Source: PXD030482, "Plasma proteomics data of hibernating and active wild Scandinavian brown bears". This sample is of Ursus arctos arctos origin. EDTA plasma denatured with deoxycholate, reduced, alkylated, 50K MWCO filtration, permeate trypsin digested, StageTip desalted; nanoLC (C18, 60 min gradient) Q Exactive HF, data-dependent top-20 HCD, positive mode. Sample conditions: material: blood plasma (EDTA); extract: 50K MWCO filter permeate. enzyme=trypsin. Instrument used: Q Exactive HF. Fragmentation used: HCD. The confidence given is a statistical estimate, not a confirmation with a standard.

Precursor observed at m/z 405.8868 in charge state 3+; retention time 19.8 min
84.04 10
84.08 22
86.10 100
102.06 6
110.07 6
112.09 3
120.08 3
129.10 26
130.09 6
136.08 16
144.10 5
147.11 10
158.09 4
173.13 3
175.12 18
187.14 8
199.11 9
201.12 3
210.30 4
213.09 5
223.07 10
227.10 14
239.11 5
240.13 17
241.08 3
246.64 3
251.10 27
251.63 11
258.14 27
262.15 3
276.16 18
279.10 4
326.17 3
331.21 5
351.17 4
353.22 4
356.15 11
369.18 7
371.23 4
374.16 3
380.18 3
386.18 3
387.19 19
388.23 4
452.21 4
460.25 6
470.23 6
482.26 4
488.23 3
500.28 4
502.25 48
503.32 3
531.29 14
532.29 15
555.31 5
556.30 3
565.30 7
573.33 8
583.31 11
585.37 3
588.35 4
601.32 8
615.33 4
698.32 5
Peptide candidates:
1. EKETIIPEEK [99%]
Mods: none; Formula: C53H90N12O20; Error: -0.7 ppm; Explained intensity: 61%; Observed mass: 1214.639 Da
Ion assignments: 147.11: y1 | 276.16: y2 | 502.25: y4 | 251.63: y4++ | 615.33: y5 | 258.14: b2 | 387.19: b3 | 488.23: b4 | 601.32: b5 | 129.10: y1-H2O | 130.09: y1-NH3 | 240.13: b2-H2O | 369.18: b3-H2O | 470.23: b4-H2O | 583.31: b5-H2O | 102.06: a1 | 199.11: internal PE-CO | 227.10: internal PE | 356.15: internal PEE | 84.04: E-H2O immonium | 84.08: K-NH3 immonium | 86.10: L/I immonium